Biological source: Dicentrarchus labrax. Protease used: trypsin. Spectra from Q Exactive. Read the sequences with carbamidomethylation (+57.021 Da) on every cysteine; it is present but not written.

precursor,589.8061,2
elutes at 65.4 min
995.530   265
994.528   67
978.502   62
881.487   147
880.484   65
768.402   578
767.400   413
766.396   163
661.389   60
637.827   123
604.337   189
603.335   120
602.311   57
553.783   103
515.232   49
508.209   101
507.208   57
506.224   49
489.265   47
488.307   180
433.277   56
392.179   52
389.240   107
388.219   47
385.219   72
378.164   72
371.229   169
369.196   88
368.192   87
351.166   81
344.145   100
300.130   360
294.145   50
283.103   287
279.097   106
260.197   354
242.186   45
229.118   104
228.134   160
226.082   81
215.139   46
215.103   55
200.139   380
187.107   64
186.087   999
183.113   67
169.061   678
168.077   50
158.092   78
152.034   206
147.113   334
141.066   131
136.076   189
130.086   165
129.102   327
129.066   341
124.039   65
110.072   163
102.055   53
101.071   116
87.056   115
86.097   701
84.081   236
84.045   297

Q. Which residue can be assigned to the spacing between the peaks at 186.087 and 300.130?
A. Between the peaks lies a gap of 114.043, matching asparagine (N), for which the residue mass is 114.043.

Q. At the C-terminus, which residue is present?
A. Lysine (K)

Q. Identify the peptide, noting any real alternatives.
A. GQNIYDVELK
Certainty: very high

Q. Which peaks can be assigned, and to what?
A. 84.045 -> imm(E-H2O); 84.081 -> imm(K-NH3); 86.097 -> imm(L/I); 87.056 -> imm(N); 101.071 -> imm(Q); 102.055 -> imm(E); 129.102 -> y(1)-H2O; 130.086 -> y(1)-NH3; 136.076 -> imm(Y); 147.113 -> y(1); 158.092 -> a(2); 168.077 -> b(2)-H2O; 169.061 -> b(2)-NH3; 186.087 -> b(2); 187.107 -> internal DV-CO; 200.139 -> internal NI-CO; 215.103 -> internal DV; 228.134 -> internal NI; 229.118 -> internal VE; 242.186 -> y(2)-H2O; 260.197 -> y(2); 279.097 -> internal YD; 283.103 -> b(3)-NH3; 300.130 -> b(3); 344.145 -> internal DVE; 371.229 -> y(3)-H2O; 378.164 -> internal YDV; 389.240 -> y(3); 392.179 -> internal IYD; 488.307 -> y(4); 506.224 -> internal NIYD; 507.208 -> internal YDVE; 603.335 -> y(5); 766.396 -> y(6)

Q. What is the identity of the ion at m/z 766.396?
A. At m/z 766.396: y(6), corresponding to the last 6 residues (YDVELK), charge 1+.

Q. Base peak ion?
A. What appears at m/z 186.087 is b(2), namely the first 2 residues (GQ), charge 1+.

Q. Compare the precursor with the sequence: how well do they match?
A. Theoretical m/z 589.8062; mass error -0.2 ppm.